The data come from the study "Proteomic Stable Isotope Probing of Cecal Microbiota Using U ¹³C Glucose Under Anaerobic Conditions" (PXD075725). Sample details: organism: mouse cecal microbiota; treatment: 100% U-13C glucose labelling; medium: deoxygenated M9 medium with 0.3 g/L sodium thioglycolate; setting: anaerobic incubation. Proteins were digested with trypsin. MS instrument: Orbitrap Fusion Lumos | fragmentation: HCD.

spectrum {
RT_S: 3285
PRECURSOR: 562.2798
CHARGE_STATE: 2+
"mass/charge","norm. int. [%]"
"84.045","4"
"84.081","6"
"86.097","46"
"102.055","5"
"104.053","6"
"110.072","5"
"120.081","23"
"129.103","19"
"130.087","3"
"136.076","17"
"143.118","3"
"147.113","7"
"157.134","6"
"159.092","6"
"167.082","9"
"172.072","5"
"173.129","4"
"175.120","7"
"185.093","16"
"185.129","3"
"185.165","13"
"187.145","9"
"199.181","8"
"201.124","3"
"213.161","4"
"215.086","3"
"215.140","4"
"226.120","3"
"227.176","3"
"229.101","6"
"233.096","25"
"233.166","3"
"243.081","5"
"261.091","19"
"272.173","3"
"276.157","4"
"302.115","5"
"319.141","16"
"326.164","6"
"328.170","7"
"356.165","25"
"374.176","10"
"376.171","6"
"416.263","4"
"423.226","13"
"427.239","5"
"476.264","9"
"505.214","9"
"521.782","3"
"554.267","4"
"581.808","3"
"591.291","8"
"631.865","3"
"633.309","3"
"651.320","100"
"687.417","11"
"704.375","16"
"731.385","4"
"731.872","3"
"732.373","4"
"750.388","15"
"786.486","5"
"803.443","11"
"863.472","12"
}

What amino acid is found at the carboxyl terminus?
Lysine, i.e. K.

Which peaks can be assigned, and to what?
y(5) at 651.32 | imm. L/I at 86.10 | b(3)-H2O at 356.17 | a(2) at 233.10 | imm. F at 120.08 | b(2) at 261.09 | y(1)-H2O at 129.10 | y(6) at 750.39 | int(LV-CO) at 185.17 | y(3) at 423.23 | y(7) at 863.47 | b(3) at 374.18 | int(PMFE) at 505.21 | y(1) at 147.11 | int(VPM) at 328.17 | imm. K-NH3 at 84.08 | imm. M at 104.05 | int(PMF) at 376.17 | int(PM) at 229.10 | y(5)²⁺ at 326.16 | b(2)-H2O at 243.08 | a(1) at 102.06 | int(LV) at 213.16 | y(2) at 276.16 | imm. E-H2O at 84.05 | y(4) at 554.27 | y(6)-H2O at 732.37 | y(1)-NH3 at 130.09 | y(5)-H2O at 633.31

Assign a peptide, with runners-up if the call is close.
#1 EMLVPMFEK (0.99)
Probable second peptide in the scan: NGFVLDGFPR, charge 2, m/z 561.29; its peaks: b(2) at 172.07 | y(1) at 175.12 | y(2) at 272.17 | b(3) at 319.14 | y(4) at 476.26 | y(5) at 591.29 | y(6) at 704.38 | y(7) at 803.44